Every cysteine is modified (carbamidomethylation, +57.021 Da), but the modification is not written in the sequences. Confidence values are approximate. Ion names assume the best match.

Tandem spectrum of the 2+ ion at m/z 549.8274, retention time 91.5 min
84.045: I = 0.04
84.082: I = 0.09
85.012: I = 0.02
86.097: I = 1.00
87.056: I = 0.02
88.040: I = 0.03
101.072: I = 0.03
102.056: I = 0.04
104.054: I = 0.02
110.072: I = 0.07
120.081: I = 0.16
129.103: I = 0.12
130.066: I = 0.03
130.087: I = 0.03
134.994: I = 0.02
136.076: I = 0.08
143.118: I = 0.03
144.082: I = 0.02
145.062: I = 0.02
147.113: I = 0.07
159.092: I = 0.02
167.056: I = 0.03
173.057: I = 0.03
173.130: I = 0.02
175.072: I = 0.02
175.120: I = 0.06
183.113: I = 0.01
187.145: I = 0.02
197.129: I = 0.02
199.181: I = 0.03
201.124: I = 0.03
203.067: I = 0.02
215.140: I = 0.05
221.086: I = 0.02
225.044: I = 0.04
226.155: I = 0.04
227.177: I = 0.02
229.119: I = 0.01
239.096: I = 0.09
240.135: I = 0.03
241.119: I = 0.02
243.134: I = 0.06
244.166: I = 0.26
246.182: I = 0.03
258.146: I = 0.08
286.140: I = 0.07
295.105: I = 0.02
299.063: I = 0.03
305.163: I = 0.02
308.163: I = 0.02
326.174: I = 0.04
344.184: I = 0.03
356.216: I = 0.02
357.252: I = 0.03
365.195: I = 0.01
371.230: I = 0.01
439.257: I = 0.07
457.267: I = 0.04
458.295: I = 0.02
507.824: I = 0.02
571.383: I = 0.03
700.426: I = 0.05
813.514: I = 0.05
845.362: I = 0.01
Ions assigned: 84.045 = imm(E-H2O); 84.082 = imm(K-NH3); 86.097 = imm(L/I); 88.040 = a1; 102.056 = imm(E); 129.103 = y1-H2O; 130.087 = y1-NH3; 145.062 = a2; 147.113 = y1; 173.057 = b2; 187.145 = internal-IT-CO; 197.129 = internal-IT-H2O; 199.181 = internal-IL-CO; 215.140 = internal-IT; 226.155 = y2-H2O; 227.177 = internal-IL; 243.134 = internal-LE; 244.166 = y2; 258.146 = a3; 286.140 = b3; 326.174 = internal-EIT-H2O; 344.184 = internal-EIT; 357.252 = y3; 457.267 = internal-LEIT; 458.295 = y4; 571.383 = y5; 700.426 = y6; 813.514 = y7
Assignment: N[Deamidated]GILEITLPK
Confidence: 98%
Alternative assignments: n/a
PTMs: deamidation on N1
Molecular formula: C50H87N11O16
From protein: Small heat shock protein-like protein (hsp, Q1PXG9)
Residues: 123-132
Species: Kuenenia stuttgartiensis
Observed mass: 1097.640 Da
Order taken from the database: N1-G2

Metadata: The study's record names Candidatus Kuenenia stuttgartensis and Candidatus Brocadia sapporoensis. Sample details: material: enrichment culture biomass. Proteolytic enzyme: trypsin. Acquisition details: instrument Q Exactive, fragmentation HCD.